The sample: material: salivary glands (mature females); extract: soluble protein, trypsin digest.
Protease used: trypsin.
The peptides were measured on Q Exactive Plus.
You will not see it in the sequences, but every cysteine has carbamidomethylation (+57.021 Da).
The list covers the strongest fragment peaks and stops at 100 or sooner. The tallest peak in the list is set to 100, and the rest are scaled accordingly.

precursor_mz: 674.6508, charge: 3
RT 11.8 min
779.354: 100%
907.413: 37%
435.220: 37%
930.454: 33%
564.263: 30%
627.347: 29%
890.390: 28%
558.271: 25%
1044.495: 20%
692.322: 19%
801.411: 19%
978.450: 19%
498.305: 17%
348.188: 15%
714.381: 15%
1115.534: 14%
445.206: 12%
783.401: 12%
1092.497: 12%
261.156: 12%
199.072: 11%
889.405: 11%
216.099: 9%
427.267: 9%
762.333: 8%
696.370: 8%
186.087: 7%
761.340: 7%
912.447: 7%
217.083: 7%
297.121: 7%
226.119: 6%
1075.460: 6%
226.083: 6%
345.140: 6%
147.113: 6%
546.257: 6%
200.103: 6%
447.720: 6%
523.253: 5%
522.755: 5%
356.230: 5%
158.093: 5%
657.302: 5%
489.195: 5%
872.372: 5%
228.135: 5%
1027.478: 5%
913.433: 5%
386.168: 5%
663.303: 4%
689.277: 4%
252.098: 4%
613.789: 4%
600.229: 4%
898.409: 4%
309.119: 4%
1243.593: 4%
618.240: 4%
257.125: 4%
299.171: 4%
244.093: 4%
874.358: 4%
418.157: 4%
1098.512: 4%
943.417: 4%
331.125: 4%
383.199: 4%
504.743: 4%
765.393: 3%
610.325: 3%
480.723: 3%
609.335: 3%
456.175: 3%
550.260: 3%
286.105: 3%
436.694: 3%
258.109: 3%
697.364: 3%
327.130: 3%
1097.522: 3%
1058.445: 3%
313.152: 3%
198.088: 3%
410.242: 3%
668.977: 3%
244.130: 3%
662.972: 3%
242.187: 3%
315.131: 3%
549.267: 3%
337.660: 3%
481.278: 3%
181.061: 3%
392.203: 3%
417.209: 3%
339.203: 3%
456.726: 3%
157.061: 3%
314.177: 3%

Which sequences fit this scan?
KLNAAESSENAQSQESSNK
Match probability: 0.99
Lower-ranked matches: none

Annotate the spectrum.
147.11 -> y1+, 261.16 -> y2+, 348.19 -> y3+, 435.22 -> y4+, 564.26 -> y5+, 692.32 -> y6+, 779.35 -> y7+, 907.41 -> y8+, 978.45 -> y9+, 1092.50 -> y10+, 242.19 -> b2+, 356.23 -> b3+, 427.27 -> b4+, 498.31 -> b5+, 627.35 -> b6+, 314.18 -> b6++, 714.38 -> b7+, 801.41 -> b8+, 930.45 -> b9+, 1044.50 -> b10+, 522.76 -> b10++, 1115.53 -> b11+, 558.27 -> b11++, 1243.59 -> b12+, 244.13 -> y2-NH3+, 417.21 -> y4-H2O+, 546.26 -> y5-H2O+, 337.66 -> y6-H2O++, 761.34 -> y7-H2O+, 762.33 -> y7-NH3+, 889.41 -> y8-H2O+, 890.39 -> y8-NH3+, 445.21 -> y8-H2O++, 480.72 -> y9-H2O++, 1075.46 -> y10-NH3+, 339.20 -> b3-NH3+, 410.24 -> b4-NH3+, 481.28 -> b5-NH3+, 609.34 -> b6-H2O+, 610.33 -> b6-NH3+, 696.37 -> b7-H2O+, 783.40 -> b8-H2O+, 392.20 -> b8-H2O++, 912.45 -> b9-H2O+, 913.43 -> b9-NH3+, 456.73 -> b9-H2O++, 1027.48 -> b10-NH3+, 1097.52 -> b11-H2O+, 1098.51 -> b11-NH3+, 549.27 -> b11-H2O++, 613.79 -> b12-NH3++, 657.30 -> b13-NH3++, 668.98 -> precursor-NH3+++, 158.09 -> internal NA-CO, 186.09 -> internal NA, 198.09 -> internal QS-H2O, 199.07 -> internal ES-H2O, 200.10 -> internal AQ, 216.10 -> internal QS, 217.08 -> internal ES, 226.08 -> internal EN-H2O, 228.14 -> internal LN, 244.09 -> internal EN, 257.13 -> internal NAA, 258.11 -> internal QE, 297.12 -> internal ENA-H2O, 299.17 -> internal LNA, 315.13 -> internal ENA, 327.13 -> internal SQE-H2O, 331.13 -> internal SEN, 345.14 -> internal SQE, 386.17 -> internal NAAE, 418.16 -> internal SSEN, 523.25 -> b10++ isotope

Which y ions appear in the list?
y1, y2, y3, y4, y5, y6, y7, y8, y9 and y10.

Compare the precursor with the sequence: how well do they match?
The calculated m/z comes out at 674.6505, for an error of +0.4 ppm.

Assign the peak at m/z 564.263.
m/z 564.263 is assigned as y5+, that is, the last 5 residues (ESSNK), charge 1+.